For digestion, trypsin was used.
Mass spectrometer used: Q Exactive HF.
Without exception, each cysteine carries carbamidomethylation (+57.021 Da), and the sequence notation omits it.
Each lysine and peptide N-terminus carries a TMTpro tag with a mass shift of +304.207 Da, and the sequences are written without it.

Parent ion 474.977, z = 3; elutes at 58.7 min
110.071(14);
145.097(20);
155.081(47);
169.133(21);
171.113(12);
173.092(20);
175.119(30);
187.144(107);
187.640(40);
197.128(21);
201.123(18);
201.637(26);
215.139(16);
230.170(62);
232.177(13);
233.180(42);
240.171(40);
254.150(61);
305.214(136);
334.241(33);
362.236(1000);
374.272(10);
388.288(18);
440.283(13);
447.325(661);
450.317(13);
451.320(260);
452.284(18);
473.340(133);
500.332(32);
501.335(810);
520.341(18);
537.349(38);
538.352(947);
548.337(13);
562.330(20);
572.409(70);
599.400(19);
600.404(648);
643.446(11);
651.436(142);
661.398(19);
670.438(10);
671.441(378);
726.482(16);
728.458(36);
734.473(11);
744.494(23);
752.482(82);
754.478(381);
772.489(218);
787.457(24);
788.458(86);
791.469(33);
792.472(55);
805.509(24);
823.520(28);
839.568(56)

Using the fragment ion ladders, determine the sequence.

The 3+ precursor at m/z 474.977 corresponds to a neutral mass of 1421.909 Da.

y ladder from the C-terminus, baseline water + proton = 19.018:
y1 451.320: +432.302 = K(+304.21)
y2 538.352: +87.032 = S
y3 651.436: +113.084 = L/I
y4 752.482: +101.046 = T
y5 823.520: +71.038 = A
From the last y ion to the whole peptide (MH+): 599.40 = residues not identified by this step

The b series is read from the N-terminus and starts from a proton (1.007):
b2 501.335: +500.328 = a gap that fits P + V, after taking off the terminal +304.21 (order open)
b3 600.404: +99.069 = V
b4 671.441: +71.037 = A
b5 772.489: +101.048 = T
MH+ minus water minus the last b ion: 632.42 = residues not identified by this step

Reading, N- to C-terminus: {500.328}VATLSK (unresolved stretches are given as masses). Each L may be isoleucine.

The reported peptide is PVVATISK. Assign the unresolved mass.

[TMTpro]-PV weighs 500.328, for the gap of 500.328.
Whole peptide: calculated 1421.910 Da, measured 1421.909.

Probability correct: 0.99
Assigned peaks:
y1	451.320
y2	538.352
y3	651.436
y4	752.482
y5	823.520
b2	501.335
b3	600.404
b4	671.441
b5	772.489
y2-H2O	520.341
y4-H2O	734.473
y5-H2O	805.509
b5-H2O	754.478
a1	374.272
a2	473.340
a3	572.409
a4	643.446
a5	744.494
AT-CO internal	145.097
AT-H2O internal	155.081
VA internal	171.113
AT internal	173.092
TI-CO internal	187.144
TI-H2O internal	197.128
IS internal	201.123
TI internal	215.139
whole tag	305.214